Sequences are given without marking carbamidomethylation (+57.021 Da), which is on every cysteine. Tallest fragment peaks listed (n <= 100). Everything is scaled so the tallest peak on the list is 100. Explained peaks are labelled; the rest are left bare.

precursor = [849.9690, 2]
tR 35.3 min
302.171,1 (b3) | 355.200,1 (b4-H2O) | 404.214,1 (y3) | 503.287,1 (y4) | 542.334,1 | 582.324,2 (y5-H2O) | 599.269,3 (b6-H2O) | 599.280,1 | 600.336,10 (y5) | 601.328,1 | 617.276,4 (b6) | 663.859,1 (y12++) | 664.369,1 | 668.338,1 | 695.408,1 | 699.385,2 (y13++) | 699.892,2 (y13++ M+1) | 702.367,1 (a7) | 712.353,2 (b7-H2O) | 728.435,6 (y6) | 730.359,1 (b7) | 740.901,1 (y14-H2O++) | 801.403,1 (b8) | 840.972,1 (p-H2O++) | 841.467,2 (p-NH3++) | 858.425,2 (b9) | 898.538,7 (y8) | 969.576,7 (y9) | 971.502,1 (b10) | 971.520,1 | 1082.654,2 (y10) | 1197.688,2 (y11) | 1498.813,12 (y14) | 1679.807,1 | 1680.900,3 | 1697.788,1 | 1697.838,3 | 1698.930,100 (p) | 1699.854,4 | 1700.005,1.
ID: SLTAEN[+0.9840]IAGIKPVEQK
Estimated confidence: 99%
Next best: n/a
PTMs: deamidation on N6
Calculated monoisotopic mass: 1697.9200 Da
Intensity explained: 89%
Backbone bonds with an ion: 12 of 15
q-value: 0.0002
Measured neutral mass: 1697.923 Da
Stretches of unproven order: S1-L2, E14-K16

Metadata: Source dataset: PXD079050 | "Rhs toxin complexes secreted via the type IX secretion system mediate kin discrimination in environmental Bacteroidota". The sample was sourced from Chryseobacterium nematophagum. The sample: material: culture supernatant (secreted proteins); time: overnight culture; extract: TCA precipitation. Digestion: trypsin. The mass spectrometer used for acquisition was timsTOF HT.